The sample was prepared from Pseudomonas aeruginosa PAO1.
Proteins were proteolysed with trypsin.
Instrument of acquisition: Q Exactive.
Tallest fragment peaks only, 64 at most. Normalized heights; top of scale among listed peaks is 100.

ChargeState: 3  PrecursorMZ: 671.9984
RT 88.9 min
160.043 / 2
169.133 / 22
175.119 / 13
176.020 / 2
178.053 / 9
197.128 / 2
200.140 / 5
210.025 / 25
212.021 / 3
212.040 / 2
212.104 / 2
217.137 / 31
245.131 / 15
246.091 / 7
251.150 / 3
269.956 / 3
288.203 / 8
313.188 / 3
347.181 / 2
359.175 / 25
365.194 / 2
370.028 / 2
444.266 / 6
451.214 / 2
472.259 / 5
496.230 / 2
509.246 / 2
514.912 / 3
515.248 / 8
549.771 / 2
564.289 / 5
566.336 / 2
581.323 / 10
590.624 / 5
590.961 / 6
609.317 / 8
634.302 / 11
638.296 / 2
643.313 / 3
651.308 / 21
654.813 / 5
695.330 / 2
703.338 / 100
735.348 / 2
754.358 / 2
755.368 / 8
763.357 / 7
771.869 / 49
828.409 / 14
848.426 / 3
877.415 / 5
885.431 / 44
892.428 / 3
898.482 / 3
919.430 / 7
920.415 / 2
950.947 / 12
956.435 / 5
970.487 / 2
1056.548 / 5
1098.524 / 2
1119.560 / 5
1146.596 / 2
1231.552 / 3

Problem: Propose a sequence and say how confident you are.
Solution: IMNIHPGVTREDSPYER 99%

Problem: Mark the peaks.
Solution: 703.34 (y12^2), 771.87 (y13^2), 885.43 (y15^2), 217.14 (a2), 359.18 (b3), 651.31 (y5), 245.13 (b2), 828.41 (y14^2), 175.12 (y1), 950.95 (y16^2), 634.30 (y16^3), 581.32 (a5), 609.32 (b5), 246.09 (MN internal), 763.36 (y13-NH3^2), 590.96 (y15^3+i), 444.27 (a4), 654.81 (y11^2), 472.26 (b4), 590.62 (y15^3), 251.15 (IH internal), 365.19 (NIH internal), 496.23 (MNIH internal)